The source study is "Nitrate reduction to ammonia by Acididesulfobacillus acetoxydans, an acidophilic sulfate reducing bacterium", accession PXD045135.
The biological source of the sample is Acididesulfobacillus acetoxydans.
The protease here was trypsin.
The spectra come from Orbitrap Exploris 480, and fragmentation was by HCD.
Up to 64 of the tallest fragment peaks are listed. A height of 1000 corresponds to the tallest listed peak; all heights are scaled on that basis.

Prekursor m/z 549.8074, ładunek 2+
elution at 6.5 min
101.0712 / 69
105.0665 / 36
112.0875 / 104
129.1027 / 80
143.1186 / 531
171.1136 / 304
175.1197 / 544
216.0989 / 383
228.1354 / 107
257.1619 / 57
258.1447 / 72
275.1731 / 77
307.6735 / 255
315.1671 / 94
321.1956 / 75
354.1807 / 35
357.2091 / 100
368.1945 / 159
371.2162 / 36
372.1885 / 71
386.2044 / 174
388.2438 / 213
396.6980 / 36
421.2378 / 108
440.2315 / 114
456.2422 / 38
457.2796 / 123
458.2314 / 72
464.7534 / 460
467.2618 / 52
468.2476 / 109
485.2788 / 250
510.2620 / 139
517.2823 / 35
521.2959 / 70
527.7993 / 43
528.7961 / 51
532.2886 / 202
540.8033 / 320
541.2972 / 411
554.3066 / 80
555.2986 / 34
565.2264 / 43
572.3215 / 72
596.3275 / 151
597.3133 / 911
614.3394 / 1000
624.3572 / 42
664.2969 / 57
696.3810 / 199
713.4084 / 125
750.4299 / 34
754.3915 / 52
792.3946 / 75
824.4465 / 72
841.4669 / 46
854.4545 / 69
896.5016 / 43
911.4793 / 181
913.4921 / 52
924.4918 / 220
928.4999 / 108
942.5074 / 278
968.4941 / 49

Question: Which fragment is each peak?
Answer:
y1: 175.1197
y3: 388.2438
y4: 517.2823
y5: 614.3394
y5^2: 307.6735
y6: 713.4084
y6^2: 357.2091
y7: 841.4669
y7^2: 421.2378
y8: 928.4999
y8^2: 464.7534
y9^2: 521.2959
b2: 171.1136
b3: 258.1447
b4: 386.2044
b5: 485.2788
b9: 924.4918
y3-NH3: 371.2162
y5-H2O: 596.3275
y5-NH3: 597.3133
y6-NH3: 696.3810
y7-NH3: 824.4465
y8-NH3: 911.4793
y8-NH3^2: 456.2422
b4-H2O: 368.1945
b5-H2O: 467.2618
b5-NH3: 468.2476
a2: 143.1186
a5: 457.2796
a9: 896.5016
prec-H2O^2: 540.8033
prec-NH3^2: 541.2972
SQ internal: 216.0989
QV internal: 228.1354
SQV internal: 315.1671
immonium Q: 101.0712
immonium R-NH3: 112.0875

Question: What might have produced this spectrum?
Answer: GISQVPEGRR
Match confidence: confident

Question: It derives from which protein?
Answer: ABC transporter (DEACI_0431, A0A8S0WE29), residues 77 to 86.

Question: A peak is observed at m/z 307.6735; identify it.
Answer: The signal at m/z 307.6735 corresponds to y5^2, namely the last 5 residues (PEGRR), charge 2+.

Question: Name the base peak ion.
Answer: Identity of m/z 614.3394: y5 - the last 5 residues (PEGRR), charge 1+.